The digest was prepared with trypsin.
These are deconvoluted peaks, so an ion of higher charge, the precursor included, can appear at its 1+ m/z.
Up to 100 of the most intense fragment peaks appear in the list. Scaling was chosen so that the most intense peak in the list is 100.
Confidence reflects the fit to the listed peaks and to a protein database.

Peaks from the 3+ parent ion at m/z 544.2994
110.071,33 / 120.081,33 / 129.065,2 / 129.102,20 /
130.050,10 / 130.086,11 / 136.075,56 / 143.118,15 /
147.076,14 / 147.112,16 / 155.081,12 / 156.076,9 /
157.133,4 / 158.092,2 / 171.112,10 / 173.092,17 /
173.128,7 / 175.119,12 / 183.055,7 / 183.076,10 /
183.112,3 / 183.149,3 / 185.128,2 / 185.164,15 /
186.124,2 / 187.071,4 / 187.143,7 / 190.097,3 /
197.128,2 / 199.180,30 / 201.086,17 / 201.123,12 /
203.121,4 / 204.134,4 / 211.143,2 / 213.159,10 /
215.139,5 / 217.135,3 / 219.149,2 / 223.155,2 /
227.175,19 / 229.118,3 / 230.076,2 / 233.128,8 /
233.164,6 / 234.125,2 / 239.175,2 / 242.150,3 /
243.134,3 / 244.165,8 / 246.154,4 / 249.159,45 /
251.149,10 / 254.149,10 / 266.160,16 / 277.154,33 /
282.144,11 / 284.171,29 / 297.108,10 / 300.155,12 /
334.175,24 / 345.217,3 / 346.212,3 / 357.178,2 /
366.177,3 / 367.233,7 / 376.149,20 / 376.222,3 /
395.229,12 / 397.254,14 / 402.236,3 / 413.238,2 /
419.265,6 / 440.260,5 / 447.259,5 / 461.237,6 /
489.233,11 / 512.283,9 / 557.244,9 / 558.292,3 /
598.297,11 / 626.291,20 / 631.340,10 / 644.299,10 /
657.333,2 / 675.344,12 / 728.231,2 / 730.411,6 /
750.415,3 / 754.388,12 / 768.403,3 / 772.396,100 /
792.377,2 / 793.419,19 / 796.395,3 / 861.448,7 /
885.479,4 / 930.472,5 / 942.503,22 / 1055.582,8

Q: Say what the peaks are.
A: y6 = 772.396, Y immonium = 136.075, H immonium = 110.071, y2 = 284.171, int. YLG = 334.175, y8 = 942.503, int. PYD = 376.149, int. PYDLH = 626.291, y1-H2O = 129.102, b2 = 201.086, a2 = 173.092, y2-H2O = 266.160, y1 = 147.112, y3 = 397.254, b4-H2O = 395.229, b3 = 300.155, y6-H2O = 754.388, y5 = 675.344, b3-H2O = 282.144, int. LPYD = 489.233, y1-NH3 = 130.086, b2-H2O = 183.076, y4 = 512.283, y9 = 1055.582, int. AVLY = 447.259, y7 = 885.479, int. DLH = 366.177, b5-H2O = 558.292, int. VLY = 376.222, b4 = 413.238, y5-H2O = 657.333

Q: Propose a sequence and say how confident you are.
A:
1. EAVLYLGLPYDLHK - 99%

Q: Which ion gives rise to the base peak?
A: m/z 772.396 is identified as y6, representing the last 6 residues (PYDLHK), charge 1+.

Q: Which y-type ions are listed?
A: y1, y2, y3, y4, y5, y6, y7, y8 and y9.